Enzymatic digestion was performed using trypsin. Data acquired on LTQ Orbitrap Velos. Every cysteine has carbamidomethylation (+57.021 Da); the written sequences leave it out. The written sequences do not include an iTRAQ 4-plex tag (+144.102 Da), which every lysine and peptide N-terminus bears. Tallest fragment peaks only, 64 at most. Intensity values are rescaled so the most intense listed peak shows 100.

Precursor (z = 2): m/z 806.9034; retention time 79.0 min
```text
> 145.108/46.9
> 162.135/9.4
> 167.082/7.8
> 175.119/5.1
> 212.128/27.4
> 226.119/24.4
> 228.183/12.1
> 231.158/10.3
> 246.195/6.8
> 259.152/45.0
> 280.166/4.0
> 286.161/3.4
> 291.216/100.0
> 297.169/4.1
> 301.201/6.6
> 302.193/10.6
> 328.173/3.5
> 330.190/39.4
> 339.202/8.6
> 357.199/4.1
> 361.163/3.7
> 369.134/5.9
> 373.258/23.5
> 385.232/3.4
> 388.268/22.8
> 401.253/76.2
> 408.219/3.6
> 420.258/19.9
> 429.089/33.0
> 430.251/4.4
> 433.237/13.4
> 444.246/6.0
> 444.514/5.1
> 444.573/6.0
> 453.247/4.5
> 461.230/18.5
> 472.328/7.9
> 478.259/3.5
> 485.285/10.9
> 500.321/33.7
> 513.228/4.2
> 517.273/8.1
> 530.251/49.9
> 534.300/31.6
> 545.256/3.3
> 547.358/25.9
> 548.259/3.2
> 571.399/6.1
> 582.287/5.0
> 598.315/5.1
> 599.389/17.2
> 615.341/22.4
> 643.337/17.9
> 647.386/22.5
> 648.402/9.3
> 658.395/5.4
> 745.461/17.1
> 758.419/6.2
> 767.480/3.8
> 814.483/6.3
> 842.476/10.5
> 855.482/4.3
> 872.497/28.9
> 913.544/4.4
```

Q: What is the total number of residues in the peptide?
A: Peptide length = 11 residues.

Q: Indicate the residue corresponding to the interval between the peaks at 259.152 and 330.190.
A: That is a gap of 71.038, so it matches alanine (A) (residue mass 71.037).

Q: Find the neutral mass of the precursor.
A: Evaluating 2 × (m/z − 1.00728) gives 1611.792 Da.

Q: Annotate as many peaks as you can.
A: 145.11 -> whole tag | 226.12 -> int(PQ) | 231.16 -> a1 | 259.15 -> b1 | 291.22 -> y1 | 302.19 -> a2 | 330.19 -> b2 | 339.20 -> int(LPQ) | 420.26 -> y2 | 433.24 -> a3 | 453.25 -> int(PQLN) | 461.23 -> b3 | 517.27 -> y3-NH3 | 530.25 -> b4-H3PO4 | 534.30 -> y3 | 582.29 -> int(PQLNE) | 643.34 -> b5-H3PO4 | 647.39 -> y4 | 758.42 -> y5-NH3 | 872.50 -> y6

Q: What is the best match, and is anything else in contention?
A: NAMS(ph)LPQLNEK
How sure: 99%

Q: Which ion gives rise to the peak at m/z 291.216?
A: m/z 291.216: y1, the last residue (K), charge 1+.

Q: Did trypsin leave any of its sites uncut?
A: Zero.

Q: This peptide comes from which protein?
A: Cdc42 effector protein 4 (CDC42EP4, Q9H3Q1), residues 115 to 125.